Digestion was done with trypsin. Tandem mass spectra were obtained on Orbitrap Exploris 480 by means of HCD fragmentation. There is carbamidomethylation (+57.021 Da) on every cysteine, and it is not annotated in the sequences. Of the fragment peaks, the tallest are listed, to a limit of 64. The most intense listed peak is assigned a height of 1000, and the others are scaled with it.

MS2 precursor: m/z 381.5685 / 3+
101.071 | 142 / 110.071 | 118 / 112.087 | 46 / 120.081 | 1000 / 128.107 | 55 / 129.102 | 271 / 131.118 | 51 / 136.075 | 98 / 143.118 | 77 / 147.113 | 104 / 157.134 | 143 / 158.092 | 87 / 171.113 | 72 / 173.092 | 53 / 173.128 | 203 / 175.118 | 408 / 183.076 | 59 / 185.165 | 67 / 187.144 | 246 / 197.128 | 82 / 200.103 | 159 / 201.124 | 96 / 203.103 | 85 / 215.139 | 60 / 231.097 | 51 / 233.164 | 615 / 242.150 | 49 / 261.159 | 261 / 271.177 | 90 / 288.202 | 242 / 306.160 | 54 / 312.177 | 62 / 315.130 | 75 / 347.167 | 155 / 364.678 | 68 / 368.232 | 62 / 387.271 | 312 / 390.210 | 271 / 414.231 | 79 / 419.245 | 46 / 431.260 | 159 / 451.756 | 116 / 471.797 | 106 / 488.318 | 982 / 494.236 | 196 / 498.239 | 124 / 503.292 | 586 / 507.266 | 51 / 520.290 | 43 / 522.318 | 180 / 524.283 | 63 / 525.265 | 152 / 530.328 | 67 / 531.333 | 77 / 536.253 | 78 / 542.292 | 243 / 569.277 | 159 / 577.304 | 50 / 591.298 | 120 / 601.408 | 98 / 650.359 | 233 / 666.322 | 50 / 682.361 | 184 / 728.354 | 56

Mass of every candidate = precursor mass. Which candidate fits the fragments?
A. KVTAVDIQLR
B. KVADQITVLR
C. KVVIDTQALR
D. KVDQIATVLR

B

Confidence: 99%
Marked peaks:
175.118	y1 +R
288.202	y2 +L
387.271	y3 +V
488.318	y4 +T
414.231	b4
542.292	b5 +Q
158.092	y1-NH3
271.177	y2-NH3
524.283	b5-H2O
525.265	b5-NH3
419.245	b8-H2O 2+
315.130	ADQ internal
101.071	Imm-Q
112.087	Imm-R-NH3